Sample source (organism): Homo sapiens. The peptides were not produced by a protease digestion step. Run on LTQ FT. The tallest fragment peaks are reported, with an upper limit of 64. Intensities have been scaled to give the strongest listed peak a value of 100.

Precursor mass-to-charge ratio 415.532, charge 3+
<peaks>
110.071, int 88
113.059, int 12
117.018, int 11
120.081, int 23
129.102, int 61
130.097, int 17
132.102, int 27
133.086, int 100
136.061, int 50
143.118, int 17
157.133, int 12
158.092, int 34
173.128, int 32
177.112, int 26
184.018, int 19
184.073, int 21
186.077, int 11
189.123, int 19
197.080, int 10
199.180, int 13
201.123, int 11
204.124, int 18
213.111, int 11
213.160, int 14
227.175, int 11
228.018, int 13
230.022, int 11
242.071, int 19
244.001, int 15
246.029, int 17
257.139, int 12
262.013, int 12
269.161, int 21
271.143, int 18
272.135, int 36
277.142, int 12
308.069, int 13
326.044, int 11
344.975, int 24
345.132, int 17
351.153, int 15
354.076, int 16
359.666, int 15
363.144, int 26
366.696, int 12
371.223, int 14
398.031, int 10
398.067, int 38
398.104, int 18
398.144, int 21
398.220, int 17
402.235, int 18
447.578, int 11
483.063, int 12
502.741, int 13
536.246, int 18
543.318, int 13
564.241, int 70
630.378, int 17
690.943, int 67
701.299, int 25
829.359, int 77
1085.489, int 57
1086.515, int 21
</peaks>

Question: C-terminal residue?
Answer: It is leucine or isoleucine (L/I).

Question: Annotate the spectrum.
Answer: 110.071 -> H immonium | 120.081 -> F immonium | 132.102 -> y1+ | 269.161 -> y2+ | 272.135 -> b2+ | 351.153 -> b5++ | 398.220 -> y3-H2O+ | 536.246 -> a4+ | 564.241 -> b4+ | 701.299 -> b5+ | 829.359 -> b6+

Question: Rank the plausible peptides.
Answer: RDYEHQFHL (confident)

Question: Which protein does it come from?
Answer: Rab GTPase-binding effector protein 1 (RABEP1, Q15276), residues 126 to 134.

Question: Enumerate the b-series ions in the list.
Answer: b2, b4, b5 and b6.

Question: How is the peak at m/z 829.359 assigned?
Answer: The peak at m/z 829.359 is the ion b6+, which here means the first 6 residues (RDYEHQ), charge 1+.

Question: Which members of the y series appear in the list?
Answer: y1 and y2.